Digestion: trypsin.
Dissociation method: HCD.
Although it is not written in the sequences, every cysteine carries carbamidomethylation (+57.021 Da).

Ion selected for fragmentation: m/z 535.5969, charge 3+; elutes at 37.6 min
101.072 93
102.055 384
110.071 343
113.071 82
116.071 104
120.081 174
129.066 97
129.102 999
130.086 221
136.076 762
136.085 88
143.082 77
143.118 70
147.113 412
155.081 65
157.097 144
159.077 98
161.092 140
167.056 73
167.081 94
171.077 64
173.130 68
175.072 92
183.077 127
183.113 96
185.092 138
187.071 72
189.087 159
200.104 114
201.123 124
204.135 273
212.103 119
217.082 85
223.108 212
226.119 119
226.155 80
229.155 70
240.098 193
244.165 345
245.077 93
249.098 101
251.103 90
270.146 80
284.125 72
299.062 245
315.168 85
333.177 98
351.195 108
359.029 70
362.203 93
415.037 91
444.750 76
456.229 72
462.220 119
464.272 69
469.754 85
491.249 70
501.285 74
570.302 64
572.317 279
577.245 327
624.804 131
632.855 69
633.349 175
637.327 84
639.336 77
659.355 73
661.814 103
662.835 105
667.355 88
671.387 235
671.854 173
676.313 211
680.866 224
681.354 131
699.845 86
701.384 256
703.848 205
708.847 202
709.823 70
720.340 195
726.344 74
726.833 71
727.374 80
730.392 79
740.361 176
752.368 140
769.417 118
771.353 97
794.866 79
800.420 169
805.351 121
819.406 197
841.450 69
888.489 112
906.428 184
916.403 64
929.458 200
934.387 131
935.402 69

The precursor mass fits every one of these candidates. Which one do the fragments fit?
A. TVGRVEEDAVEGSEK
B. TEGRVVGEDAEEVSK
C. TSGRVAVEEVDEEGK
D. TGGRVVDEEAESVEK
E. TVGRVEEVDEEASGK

It's C: TSGRVAVEEVDEEGK. Ion matches (b and y): 3 for A, 2 for B, 16 for C, 3 for D and 6 for E.

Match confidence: 99%
Peak annotations: y1-H2O+ at 129.10, y1+ at 147.11, immonium E at 102.06, y5+ at 577.25, b6+ at 572.32, y2+ at 204.14, b7+ at 671.39, y1-NH3+ at 130.09, y6+ at 676.31, y13++ at 708.85, b9+ at 929.46, b8+ at 800.42, b2+ at 189.09, a2+ at 161.09, y14++ at 752.37, y8+ at 934.39, y7+ at 805.35, y4+ at 462.22, y3+ at 333.18, y13-H2O++ at 699.85, y3-H2O+ at 315.17, b5+ at 501.29, b9-H2O++ at 456.23, b2-H2O+ at 171.08, y8-H2O+ at 916.40